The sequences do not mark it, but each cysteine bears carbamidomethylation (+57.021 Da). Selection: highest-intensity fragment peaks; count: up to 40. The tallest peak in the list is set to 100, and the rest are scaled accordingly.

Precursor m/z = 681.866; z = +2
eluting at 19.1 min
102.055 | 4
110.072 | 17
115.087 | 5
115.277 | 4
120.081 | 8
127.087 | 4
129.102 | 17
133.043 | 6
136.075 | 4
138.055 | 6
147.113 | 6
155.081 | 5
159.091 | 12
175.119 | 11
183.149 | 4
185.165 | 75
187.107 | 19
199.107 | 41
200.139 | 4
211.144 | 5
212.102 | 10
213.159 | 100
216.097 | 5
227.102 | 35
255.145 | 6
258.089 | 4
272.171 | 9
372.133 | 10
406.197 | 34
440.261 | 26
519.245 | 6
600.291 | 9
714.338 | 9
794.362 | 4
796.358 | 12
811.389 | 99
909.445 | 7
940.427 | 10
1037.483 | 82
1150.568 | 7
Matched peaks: 175.119 [y1], 272.171 [y2], 440.261 [y4], 600.291 [y5], 714.338 [y6], 811.389 [y7], 406.197 [y7^2+], 940.427 [y8], 1037.483 [y9], 519.245 [y9^2+], 1150.568 [y10], 213.159 [b2], 255.145 [y2-NH3], 794.362 [y7-NH3], 185.165 [a2], 183.149 [int(LP-CO)], 199.107 [int(PE-CO)], 211.144 [int(LP)], 212.102 [int(PN)], 227.102 [int(PE)], 258.089 [int(CP)], 372.133 [int(PNC)], 102.055 [immonium E], 133.043 [immonium C(cam)]
Putative peptide: VLLPEPNCPAPR
P(correct): 0.99
Molecular formula: C60H99N17O17S; Explained intensity: 82%; Cleavages seen: 9 of 11; Source protein: CCN family member 3 (CCN3, P48745); Protein positions: 148-159; Peptide ends: one end was not made by the enzyme; Residues the ladder does not order: V1-L2, P9-A10

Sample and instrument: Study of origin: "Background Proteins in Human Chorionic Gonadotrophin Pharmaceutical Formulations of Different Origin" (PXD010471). Sample source (organism): Homo sapiens. Cleaved with trypsin. The peptide ions were fragmented by HCD; the mass spectrometer was Q Exactive.